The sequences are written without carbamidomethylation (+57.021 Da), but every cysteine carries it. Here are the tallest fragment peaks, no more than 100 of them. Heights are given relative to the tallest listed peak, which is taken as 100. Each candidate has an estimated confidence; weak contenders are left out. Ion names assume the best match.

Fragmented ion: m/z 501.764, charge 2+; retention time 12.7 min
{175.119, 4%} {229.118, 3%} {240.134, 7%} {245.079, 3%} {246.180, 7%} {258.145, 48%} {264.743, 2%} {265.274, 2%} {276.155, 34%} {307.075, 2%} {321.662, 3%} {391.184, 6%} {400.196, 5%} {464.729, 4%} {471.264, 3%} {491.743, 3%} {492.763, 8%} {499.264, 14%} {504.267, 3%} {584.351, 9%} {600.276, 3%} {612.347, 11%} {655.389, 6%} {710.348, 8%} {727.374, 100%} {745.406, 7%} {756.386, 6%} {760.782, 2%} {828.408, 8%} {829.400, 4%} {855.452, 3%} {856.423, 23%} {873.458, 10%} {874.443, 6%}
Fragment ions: 276.155 y2+ +EK, 391.184 y3+ +D, 504.267 y4+ +I, 400.196 b3+ +RNE, 499.264 b4+ +V, 612.347 b5+ +I, 727.374 b6+ +D, 856.423 b7+ +E, 258.145 y2-H2O+, 828.408 y7-H2O+, 829.400 y7-NH3+, 710.348 b6-NH3+, 584.351 a5+, 492.763 precursor-H2O++, 229.118 internal-EV, 245.079 internal-DE
Assignment: RNEVIDEK (prob. 99%)
Chemical formula: C41H71N13O16 | Matched intensity: 79% | Bonds covered: 5 of 7 | Source protein: DNA-directed RNA polymerase subunit beta' (rpoC, O67763) | Location: 974-981 | Precursor neutral mass: 1001.513 Da | Residues whose order the peaks leave open: R1-E3

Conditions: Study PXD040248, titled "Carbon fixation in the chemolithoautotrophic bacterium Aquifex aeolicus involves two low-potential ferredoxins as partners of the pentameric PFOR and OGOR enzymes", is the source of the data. Material from Aquifex aeolicus was analysed. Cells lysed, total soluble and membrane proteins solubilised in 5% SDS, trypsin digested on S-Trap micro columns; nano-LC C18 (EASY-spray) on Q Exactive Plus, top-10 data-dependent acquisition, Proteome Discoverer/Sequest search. Sample conditions: strain: VF5; material: cells; medium: SME mineral medium with thiosulfate under H2/CO2; time: late exponential phase; extract: total protein extract (5% SDS), S-Trap digestion. The protease used was trypsin. Fragmentation | HCD.